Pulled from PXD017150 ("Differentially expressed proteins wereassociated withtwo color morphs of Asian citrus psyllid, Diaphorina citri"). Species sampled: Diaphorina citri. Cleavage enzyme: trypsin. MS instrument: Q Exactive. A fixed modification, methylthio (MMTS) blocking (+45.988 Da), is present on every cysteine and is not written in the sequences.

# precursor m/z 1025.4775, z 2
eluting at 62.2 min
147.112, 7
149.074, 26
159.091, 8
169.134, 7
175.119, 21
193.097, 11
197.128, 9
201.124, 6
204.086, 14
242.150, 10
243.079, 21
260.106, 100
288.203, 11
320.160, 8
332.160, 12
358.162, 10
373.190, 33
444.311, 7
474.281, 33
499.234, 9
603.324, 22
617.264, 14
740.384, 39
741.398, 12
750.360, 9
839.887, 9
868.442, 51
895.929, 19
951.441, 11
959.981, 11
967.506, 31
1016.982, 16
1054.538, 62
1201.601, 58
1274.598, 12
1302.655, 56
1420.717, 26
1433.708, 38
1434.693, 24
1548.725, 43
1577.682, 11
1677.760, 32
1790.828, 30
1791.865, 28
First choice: MQLEDMTFSVQHEWIR (99%)
Modifications: none; Theoretical neutral mass: 2048.9448 Da; Explained intensity: 70%; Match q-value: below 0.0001; Neutral mass: 2048.940 Da; Residues whose order the peaks leave open: M1-Q2
Interpreted peaks:
- y1, 175.12
- y2, 288.20
- y3, 474.28
- y4, 603.32
- y5, 740.38
- y6, 868.44
- y7, 967.51
- y8, 1054.54
- y9, 1201.60
- y10, 1302.66
- y11, 1433.71
- y12, 1548.73
- y13, 1677.76
- y14++, 895.93
- b2, 260.11
- b3, 373.19
- b5, 617.26
- y15-NH3++, 951.44
- b2-NH3, 243.08
- QL internal, 242.15
- LED internal, 358.16
- Imm-W, 159.09